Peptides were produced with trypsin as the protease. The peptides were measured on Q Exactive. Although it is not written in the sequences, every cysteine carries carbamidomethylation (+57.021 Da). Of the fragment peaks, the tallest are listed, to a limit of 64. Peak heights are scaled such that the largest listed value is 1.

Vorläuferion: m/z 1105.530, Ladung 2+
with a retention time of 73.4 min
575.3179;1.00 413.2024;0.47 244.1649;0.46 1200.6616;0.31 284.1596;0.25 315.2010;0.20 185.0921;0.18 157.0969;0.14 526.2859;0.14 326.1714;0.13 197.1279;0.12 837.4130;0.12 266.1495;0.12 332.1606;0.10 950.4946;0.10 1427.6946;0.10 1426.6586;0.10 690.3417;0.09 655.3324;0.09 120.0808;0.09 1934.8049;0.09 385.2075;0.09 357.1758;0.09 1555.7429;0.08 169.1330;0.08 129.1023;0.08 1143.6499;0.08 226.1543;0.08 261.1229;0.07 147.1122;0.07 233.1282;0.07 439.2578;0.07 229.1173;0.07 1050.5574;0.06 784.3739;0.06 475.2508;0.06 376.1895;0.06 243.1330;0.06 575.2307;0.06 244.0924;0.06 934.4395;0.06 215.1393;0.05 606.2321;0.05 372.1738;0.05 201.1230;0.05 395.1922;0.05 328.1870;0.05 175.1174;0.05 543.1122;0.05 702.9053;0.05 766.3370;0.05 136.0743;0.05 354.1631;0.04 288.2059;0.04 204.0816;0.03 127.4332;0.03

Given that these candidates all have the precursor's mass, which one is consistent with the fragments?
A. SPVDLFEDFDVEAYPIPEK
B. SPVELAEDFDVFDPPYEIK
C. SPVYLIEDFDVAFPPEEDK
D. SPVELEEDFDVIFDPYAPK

Pick D, SPVELEEDFDVIFDPYAPK. Ion matches (b and y): 3 for A, 5 for B, 3 for C and 14 for D.

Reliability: 0.99
Peak assignments: 147.1122 = y1, 244.1649 = y2, 315.2010 = y3, 575.3179 = y5, 690.3417 = y6, 837.4130 = y7, 950.4946 = y8, 1555.7429 = y13, 185.0921 = b2, 284.1596 = b3, 413.2024 = b4, 526.2859 = b5, 655.3324 = b6, 784.3739 = b7, 129.1023 = y1-H2O, 226.1543 = y2-H2O, 266.1495 = b3-H2O, 395.1922 = b4-H2O, 157.0969 = a2, 385.2075 = a4, 169.1330 = PV-CO internal, 197.1279 = PV internal, 201.1230 = VE-CO internal, 215.1393 = EL-CO internal, 229.1173 = VE internal, 233.1282 = PY-CO internal, 243.1330 = EL internal, 261.1229 = PY internal, 326.1714 = PVE internal, 328.1870 = DVI internal, 332.1606 = PYA internal, 354.1631 = ELE-H2O internal, 372.1738 = ELE internal, 439.2578 = PVEL internal, 475.2508 = FDVI internal, 120.0808 = imm. F, 136.0743 = imm. Y